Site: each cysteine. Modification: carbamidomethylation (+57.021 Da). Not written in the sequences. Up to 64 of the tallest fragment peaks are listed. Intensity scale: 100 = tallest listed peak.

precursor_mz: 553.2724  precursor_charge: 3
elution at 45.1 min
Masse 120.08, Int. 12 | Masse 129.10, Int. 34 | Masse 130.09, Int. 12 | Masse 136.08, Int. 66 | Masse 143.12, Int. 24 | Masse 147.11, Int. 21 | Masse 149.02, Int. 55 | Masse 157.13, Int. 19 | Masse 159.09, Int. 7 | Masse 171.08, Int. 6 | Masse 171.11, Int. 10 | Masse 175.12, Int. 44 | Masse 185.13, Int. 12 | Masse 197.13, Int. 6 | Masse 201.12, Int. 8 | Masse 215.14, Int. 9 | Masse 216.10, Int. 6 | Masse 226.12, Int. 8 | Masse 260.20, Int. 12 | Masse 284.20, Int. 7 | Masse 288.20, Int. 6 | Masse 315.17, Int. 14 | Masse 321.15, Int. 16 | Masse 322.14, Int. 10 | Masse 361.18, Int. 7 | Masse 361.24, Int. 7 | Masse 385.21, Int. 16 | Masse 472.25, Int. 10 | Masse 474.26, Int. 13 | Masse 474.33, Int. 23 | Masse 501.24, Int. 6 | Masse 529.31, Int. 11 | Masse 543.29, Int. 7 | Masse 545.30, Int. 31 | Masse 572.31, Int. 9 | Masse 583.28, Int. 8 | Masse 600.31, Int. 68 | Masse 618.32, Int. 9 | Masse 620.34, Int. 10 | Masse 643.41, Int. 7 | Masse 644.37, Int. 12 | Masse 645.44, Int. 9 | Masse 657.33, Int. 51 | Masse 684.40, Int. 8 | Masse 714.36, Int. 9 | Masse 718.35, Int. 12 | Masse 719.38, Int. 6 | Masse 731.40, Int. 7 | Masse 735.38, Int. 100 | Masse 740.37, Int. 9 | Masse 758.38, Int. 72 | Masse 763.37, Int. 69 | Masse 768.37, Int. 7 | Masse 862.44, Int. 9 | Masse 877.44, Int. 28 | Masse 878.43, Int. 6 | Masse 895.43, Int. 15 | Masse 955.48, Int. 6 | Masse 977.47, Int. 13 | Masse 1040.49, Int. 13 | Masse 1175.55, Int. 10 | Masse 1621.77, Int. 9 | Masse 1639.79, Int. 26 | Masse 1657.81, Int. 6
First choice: RLDSAGYHTGYVYR
Estimated probability: 99%
Mods: none
Share of listed intensity explained: 53%
Cleavages seen: 8 of 13
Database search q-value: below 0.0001
Species: Schistosoma mansoni
Neutral mass: 1656.795 Da
Residues the ladder does not order: R1-D3, G10-Y13
Assigned peaks:
Masse 120.08, Int. 12 = unknown | Masse 129.10, Int. 34 = unknown | Masse 130.09, Int. 12 = unknown | Masse 136.08, Int. 66 = Y immonium | Masse 143.12, Int. 24 = unknown | Masse 147.11, Int. 21 = unknown | Masse 149.02, Int. 55 = unknown | Masse 157.13, Int. 19 = unknown | Masse 159.09, Int. 7 = unknown | Masse 171.08, Int. 6 = unknown | Masse 171.11, Int. 10 = unknown | Masse 175.12, Int. 44 = y1 | Masse 185.13, Int. 12 = unknown | Masse 197.13, Int. 6 = unknown | Masse 201.12, Int. 8 = unknown | Masse 215.14, Int. 9 = unknown | Masse 216.10, Int. 6 = int. SAG | Masse 226.12, Int. 8 = unknown | Masse 260.20, Int. 12 = unknown | Masse 284.20, Int. 7 = unknown | Masse 288.20, Int. 6 = unknown | Masse 315.17, Int. 14 = unknown | Masse 321.15, Int. 16 = y2-NH3 | Masse 322.14, Int. 10 = int. TGY | Masse 361.18, Int. 7 = unknown | Masse 361.24, Int. 7 = unknown | Masse 385.21, Int. 16 = b3 | Masse 472.25, Int. 10 = b4 | Masse 474.26, Int. 13 = unknown | Masse 474.33, Int. 23 = unknown | Masse 501.24, Int. 6 = b9^2 | Masse 529.31, Int. 11 = unknown | Masse 543.29, Int. 7 = b5 | Masse 545.30, Int. 31 = unknown | Masse 572.31, Int. 9 = a6 | Masse 583.28, Int. 8 = b6-NH3 | Masse 600.31, Int. 68 = b6 | Masse 618.32, Int. 9 = unknown | Masse 620.34, Int. 10 = unknown | Masse 643.41, Int. 7 = unknown | Masse 644.37, Int. 12 = unknown | Masse 645.44, Int. 9 = unknown | Masse 657.33, Int. 51 = y5 | Masse 684.40, Int. 8 = unknown | Masse 714.36, Int. 9 = unknown | Masse 718.35, Int. 12 = unknown | Masse 719.38, Int. 6 = unknown | Masse 731.40, Int. 7 = unknown | Masse 735.38, Int. 100 = a7 | Masse 740.37, Int. 9 = y6-H2O | Masse 758.38, Int. 72 = y6 | Masse 763.37, Int. 69 = b7 | Masse 768.37, Int. 7 = unknown | Masse 862.44, Int. 9 = unknown | Masse 877.44, Int. 28 = y7-H2O | Masse 878.43, Int. 6 = y7-NH3 | Masse 895.43, Int. 15 = y7 | Masse 955.48, Int. 6 = unknown | Masse 977.47, Int. 13 = unknown | Masse 1040.49, Int. 13 = b10-H2O | Masse 1175.55, Int. 10 = unknown | Masse 1621.77, Int. 9 = unknown | Masse 1639.79, Int. 26 = unknown | Masse 1657.81, Int. 6 = unknown

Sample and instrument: The sample derives from Schistosoma mansoni. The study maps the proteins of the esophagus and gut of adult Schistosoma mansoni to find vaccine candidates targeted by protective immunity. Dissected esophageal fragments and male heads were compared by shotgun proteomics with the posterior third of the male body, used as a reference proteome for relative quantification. Conditions of this sample: material: male posterior third (back end); time: adult, 45 days after mouse infection; sex: male. The proteins underwent trypsin digestion.